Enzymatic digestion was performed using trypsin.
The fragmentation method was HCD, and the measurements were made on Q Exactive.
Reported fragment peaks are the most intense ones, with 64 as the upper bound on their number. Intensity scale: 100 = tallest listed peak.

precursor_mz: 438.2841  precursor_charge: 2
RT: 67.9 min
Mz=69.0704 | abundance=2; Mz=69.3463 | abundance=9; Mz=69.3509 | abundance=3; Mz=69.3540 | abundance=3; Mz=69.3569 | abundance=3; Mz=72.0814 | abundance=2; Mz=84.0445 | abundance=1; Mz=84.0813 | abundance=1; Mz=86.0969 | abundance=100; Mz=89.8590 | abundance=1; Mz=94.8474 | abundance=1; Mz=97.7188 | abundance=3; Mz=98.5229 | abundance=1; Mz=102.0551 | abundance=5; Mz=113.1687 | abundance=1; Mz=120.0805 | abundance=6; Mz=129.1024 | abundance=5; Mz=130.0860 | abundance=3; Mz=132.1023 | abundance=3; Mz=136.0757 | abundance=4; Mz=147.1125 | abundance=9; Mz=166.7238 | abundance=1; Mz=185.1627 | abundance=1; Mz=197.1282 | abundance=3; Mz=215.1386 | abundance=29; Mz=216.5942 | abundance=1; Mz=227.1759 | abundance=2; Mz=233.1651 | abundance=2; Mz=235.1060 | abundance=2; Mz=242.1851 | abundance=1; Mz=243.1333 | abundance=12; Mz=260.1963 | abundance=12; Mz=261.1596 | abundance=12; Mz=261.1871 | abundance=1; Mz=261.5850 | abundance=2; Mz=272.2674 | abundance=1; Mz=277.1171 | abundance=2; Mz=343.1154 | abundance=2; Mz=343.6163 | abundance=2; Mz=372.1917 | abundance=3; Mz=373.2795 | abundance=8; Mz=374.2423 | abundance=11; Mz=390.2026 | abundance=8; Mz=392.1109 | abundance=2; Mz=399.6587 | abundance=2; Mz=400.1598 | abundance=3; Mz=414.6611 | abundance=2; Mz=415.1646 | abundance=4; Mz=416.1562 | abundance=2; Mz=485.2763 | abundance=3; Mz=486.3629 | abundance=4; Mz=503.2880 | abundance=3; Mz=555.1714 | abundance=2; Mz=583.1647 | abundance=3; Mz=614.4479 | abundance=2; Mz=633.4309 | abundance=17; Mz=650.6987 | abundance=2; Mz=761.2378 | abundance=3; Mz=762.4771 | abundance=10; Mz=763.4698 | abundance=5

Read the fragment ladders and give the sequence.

Precursor m/z 438.2841, charge 2+, neutral mass 874.554 Da.

y ladder as read from the C-terminus, with water plus a proton (19.018) as the base:
y1 147.1125: +128.0947 = K
y2 260.1963: +113.0838 = L/I
y3 373.2795: +113.0832 = L/I
y4 486.3629: +113.0834 = L/I
y5 633.4309: +147.0680 = F
y6 762.4771: +129.0462 = E
Last y ion to whole peptide (MH+): 113.08 = L/I

b ladder as read from the N-terminus, with a proton (1.007) as the base:
b2 243.1333: +242.1260 = a mass that would fit E + L/I, or K + N
b3 390.2026: +147.0693 = F
b4 503.2880: +113.0854 = L/I
Mass difference, last b ion to MH+ minus H2O: 354.26 = a stretch of undetermined residues

LEFLLLK matches; calculated mass 874.553 Da. The mass differences alone cannot distinguish L from I.

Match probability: 99%
Labelled peaks: 147.11 is y1 | 260.20 is y2 | 373.28 is y3 | 486.36 is y4 | 633.43 is y5 | 762.48 is y6 | 243.13 is b2 | 390.20 is b3 | 503.29 is b4 | 129.10 is y1-H2O | 130.09 is y1-NH3 | 242.19 is y2-H2O | 372.19 is b3-H2O | 485.28 is b4-H2O | 215.14 is a2 | 227.18 is int(LL) | 233.17 is int(FL-CO) | 261.16 is int(FL) | 277.12 is int(EF) | 374.24 is int(FLL) | 84.04 is Imm-E-H2O | 84.08 is Imm-K-NH3 | 86.10 is Imm-L/I | 102.06 is Imm-E | 120.08 is Imm-F